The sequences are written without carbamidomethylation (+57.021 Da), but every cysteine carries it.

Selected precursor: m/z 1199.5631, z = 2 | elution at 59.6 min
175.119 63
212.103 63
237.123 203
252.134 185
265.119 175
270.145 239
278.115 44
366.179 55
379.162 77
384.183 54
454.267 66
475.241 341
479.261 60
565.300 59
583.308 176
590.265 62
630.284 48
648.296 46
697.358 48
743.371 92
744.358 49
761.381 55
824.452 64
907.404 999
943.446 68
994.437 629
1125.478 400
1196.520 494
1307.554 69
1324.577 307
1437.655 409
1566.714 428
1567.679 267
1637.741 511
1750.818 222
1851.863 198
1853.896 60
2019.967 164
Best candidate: TYNPATLAELQAMSPGYDWNR
Assignment confidence: 99%
Not ruled out: nothing close
Modified residues: none
Chemical formula: C106H156N28O34S
Precursor mass error: +2.4 ppm
Cleavages seen: 15 of 20
Protein match: Zinc metalloprotease (CCNA_03619, A0A0H3CCN8)
Observed mass: 2397.112 Da
What each peak is: 175.119 is y1, 475.241 is y3, 590.265 is y4, 907.404 is y7, 994.437 is y8, 1125.478 is y9, 1196.520 is y10, 1324.577 is y11, 1437.655 is y12, 1566.714 is y13, 1637.741 is y14, 1750.818 is y15, 1851.863 is y16, 2019.967 is y18, 265.119 is b2, 379.162 is b3, 648.296 is b6, 761.381 is b7, 1307.554 is y11-17, 630.284 is b6-18, 743.371 is b7-18, 744.358 is b7-17, 943.446 is b9-18, 237.123 is a2, 212.103 is int(NP), 252.134 is int(PAT-18), 270.145 is int(PAT), 278.115 is int(YN), 454.267 is int(PATLA), 583.308 is int(PATLAE)

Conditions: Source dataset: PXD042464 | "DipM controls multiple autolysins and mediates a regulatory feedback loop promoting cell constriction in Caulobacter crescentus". Material from Caulobacter vibrioides was analysed. The sample: strain: NA1000 derivative; material: cells; extract: anti-FLAG co-immunoprecipitation after formaldehyde crosslinking. The proteins had been digested by trypsin. These are HCD spectra acquired on Q Exactive Plus.